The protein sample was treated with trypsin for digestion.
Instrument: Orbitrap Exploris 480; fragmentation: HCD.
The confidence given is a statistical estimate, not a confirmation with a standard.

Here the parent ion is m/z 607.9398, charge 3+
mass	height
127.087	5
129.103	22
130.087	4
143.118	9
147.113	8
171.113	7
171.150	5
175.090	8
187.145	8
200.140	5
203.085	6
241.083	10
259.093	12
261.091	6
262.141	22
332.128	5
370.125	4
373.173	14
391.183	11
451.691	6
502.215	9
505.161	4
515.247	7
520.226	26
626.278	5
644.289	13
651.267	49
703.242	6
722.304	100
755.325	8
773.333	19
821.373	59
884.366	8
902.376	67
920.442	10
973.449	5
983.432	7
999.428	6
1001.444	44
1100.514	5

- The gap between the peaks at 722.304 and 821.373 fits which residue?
  It works out to 99.069, which fits valine (V) (residue mass 99.068).

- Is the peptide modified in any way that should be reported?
  No, nothing to report.

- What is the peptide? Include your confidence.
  {"AKGEEEEEVVAMEEDK": "99%"}

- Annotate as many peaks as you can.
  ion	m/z
y1-H2O	129.103
y1-NH3	130.087
internal-VA-CO	143.118
y1	147.113
internal-VA	171.113
internal-AM-CO	175.090
b2	200.140
internal-AM	203.085
internal-EE-H2O	241.083
internal-EE	259.093
internal-ME	261.091
y2	262.141
internal-AME	332.128
y3-H2O	373.173
y3	391.183
b8²⁺	451.691
y4-H2O	502.215
internal-MEED	505.161
b5	515.247
y4	520.226
b6-H2O	626.278
b6	644.289
y5	651.267
y6	722.304
b7-H2O	755.325
b7	773.333
y7	821.373
b8-H2O	884.366
b8	902.376
y8	920.442
a9	973.449
b9-H2O	983.432
b9	1001.444
b10	1100.514

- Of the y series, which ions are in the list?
  y1, y2, y3, y4, y5, y6, y7 and y8.

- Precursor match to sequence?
  m/z (calc) = 607.9401; error = -0.6 ppm.

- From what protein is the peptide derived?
  Nucleolar protein 56 (At1g56110, A0A178WNA8), residues 453 to 468.